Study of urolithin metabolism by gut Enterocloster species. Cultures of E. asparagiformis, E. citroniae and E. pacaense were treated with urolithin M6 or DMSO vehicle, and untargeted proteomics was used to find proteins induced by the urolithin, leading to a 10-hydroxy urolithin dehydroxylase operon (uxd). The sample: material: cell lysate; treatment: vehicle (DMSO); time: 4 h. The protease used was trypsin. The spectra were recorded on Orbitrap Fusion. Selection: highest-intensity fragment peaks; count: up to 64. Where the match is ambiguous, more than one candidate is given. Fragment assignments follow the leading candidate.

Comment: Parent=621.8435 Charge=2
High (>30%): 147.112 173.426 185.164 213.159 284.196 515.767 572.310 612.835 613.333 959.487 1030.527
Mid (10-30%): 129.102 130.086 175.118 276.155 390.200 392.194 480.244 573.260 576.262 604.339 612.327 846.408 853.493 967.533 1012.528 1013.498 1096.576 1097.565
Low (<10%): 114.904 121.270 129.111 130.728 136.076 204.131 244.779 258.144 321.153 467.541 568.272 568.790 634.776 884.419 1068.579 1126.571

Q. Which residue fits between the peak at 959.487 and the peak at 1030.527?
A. Observed difference: 71.040. Matching residue: alanine (A). Residue mass: 71.037.

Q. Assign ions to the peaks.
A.
147.112  y1
276.155  y2
390.200  y3
576.262  y5
846.408  y7
959.487  y8
480.244  y8 2+
1030.527  y9
515.767  y9 2+
572.310  y10 2+
213.159  b2
284.196  b3
853.493  b8
967.533  b9
1096.576  b10
129.102  y1-H2O
130.086  y1-NH3
258.144  y2-H2O
1012.528  y9-H2O
1013.498  y9-NH3
1126.571  y10-NH3
185.164  a2
1068.579  a10
612.835  p-H2O 2+
613.333  p-NH3 2+

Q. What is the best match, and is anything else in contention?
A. VLALNRGENEK - near certain, 99%

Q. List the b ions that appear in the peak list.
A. b2, b3, b8, b9 and b10.

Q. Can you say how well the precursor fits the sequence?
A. Theoretical m/z = 621.8437, thus error = -0.3 ppm.